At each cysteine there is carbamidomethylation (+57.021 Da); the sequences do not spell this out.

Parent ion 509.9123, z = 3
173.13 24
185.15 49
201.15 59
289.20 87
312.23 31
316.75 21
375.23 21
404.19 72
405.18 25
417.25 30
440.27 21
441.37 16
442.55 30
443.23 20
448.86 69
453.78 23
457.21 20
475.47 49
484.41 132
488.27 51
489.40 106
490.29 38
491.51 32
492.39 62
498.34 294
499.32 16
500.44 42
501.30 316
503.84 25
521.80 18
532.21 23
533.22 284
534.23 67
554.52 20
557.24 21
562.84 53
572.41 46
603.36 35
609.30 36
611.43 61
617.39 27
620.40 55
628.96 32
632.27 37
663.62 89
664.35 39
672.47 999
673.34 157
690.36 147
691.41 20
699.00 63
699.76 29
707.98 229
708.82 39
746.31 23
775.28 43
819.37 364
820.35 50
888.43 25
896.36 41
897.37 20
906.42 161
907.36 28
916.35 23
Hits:
- LASIHMENVEDNR (0.99)
Molecular formula: C62H102N20O23S
Calculated monoisotopic mass: 1526.7147 Da
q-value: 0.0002
Measured neutral mass: 1526.715 Da
Ions assigned:
672.47 y11++
498.34 b9++
533.22 y4
707.98 y12++
489.40 b9-H2O++
663.62 y11-H2O++ or y11-NH3++
289.20 y2
404.19 y3
534.23 y4 iso1
185.15 b2
572.41 y9++
896.36 b8
632.27 y5
628.96 y10++
405.18 y3 iso1
746.31 y6
897.37 b8 iso1

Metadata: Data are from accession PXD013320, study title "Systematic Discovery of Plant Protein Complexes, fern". The origin of the sample is Ceratopteris richardii. Protein cleavage by trypsin. The mass spectrometer was Orbitrap Fusion. Low-resolution MS/MS; allow 0.5 m/z on fragment masses.